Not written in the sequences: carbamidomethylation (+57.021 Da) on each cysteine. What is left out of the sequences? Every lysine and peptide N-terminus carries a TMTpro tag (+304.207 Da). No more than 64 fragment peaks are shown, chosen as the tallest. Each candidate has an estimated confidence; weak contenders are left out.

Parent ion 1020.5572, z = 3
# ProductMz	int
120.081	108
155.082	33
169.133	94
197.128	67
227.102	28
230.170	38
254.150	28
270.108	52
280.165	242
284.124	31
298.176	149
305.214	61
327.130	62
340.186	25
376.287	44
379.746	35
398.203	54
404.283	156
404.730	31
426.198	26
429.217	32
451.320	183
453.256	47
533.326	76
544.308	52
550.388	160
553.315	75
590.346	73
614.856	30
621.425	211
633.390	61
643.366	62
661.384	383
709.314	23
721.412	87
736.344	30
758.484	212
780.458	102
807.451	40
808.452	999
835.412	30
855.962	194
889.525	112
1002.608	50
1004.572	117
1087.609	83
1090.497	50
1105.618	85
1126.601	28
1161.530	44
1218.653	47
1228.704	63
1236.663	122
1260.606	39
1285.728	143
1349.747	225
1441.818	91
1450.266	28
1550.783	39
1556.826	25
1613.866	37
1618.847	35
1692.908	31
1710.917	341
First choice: VEGAFPVTMLPGDGVGPELMHAVK
Match probability: 99%
PTMs: only the fixed ones
Formula: C126[13C]14H225N29[15N]4O38S2
Calculated monoisotopic mass: 3058.6481 Da
Error: +0.6 ppm
Bonds covered: 19 of 23
Measured neutral mass: 3058.650 Da
Ions assigned: {"Imm-F": 120.08, "int(PG)": 155.08, "int(PV-CO)": 169.13, "int(PV)": 197.13, "int(PE)": 227.10, "int(VGP)": 254.15, "int(PGD)": 270.11, "int(PVT-H2O)": 280.17, "int(GPE)": 284.12, "int(PVT)": 298.18, "tag ion": 305.21, "int(PGDG)": 327.13, "int(PEL)": 340.19, "a1": 376.29, "y4++": 379.75, "b1": 404.28, "int(PGDGV)": 426.20, "int(PVTM)": 429.22, "y1": 451.32, "b2": 533.33, "y2": 550.39, "b3": 590.35, "y8++": 614.86, "y3": 621.43, "a4": 633.39, "y9++": 643.37, "b4": 661.38, "y11++": 721.41, "y4": 758.48, "a5": 780.46, "b5": 808.45, "y14++": 855.96, "y5": 889.53, "y6": 1002.61, "b7": 1004.57, "b8-H2O": 1087.61, "b8": 1105.62, "y19++": 1126.60, "b9-H2O": 1218.65, "y8": 1228.70, "b9": 1236.66, "y9": 1285.73, "b10": 1349.75, "y11": 1441.82, "y13": 1613.87, "b13": 1618.85, "y14-H2O": 1692.91, "y14": 1710.92}

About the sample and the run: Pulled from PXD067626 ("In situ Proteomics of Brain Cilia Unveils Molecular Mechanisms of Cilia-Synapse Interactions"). The sample was prepared from Mus musculus. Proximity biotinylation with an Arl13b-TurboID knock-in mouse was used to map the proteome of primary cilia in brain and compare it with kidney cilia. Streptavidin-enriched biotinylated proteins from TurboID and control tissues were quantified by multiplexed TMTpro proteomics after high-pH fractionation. Proteins were proteolysed with trypsin. Tandem mass spectra were obtained by HCD.